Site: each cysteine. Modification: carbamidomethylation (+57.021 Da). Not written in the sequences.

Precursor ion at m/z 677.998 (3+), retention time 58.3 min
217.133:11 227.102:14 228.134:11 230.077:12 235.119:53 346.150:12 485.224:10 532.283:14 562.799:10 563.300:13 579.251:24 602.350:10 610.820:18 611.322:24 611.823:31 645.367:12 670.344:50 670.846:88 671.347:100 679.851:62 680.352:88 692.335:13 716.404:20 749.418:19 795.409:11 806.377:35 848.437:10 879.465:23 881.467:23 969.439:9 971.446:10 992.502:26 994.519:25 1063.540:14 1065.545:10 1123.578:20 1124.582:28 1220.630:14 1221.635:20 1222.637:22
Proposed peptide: HPDTQLNYANEFDLNIK 99%
Elemental formula: C90H134N24O30
Matched intensity: 21%
Protein: Protease 7 (ompT, P58603)
Neutral mass: 2030.972 Da
Peak labels:
* 235.119 = b2
* 485.224 = b8^2
* 579.251 = b5
* 602.350 = y5
* 692.335 = b6
* 749.418 = y6
* 806.377 = b7
* 969.439 = b8
* 992.502 = y8
* 1063.540 = y9

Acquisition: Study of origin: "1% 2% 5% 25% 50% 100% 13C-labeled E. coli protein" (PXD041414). Taxonomy: Escherichia coli. Sample conditions: material: cells; medium: M9 minimal medium with glucose; extract: TCA-acetone protein extract, FASP tryptic digest; treatment: 13C-glucose labelling; dose: 5% 13C atom abundance. Enzyme: trypsin. Run on Orbitrap Fusion, fragmented with HCD.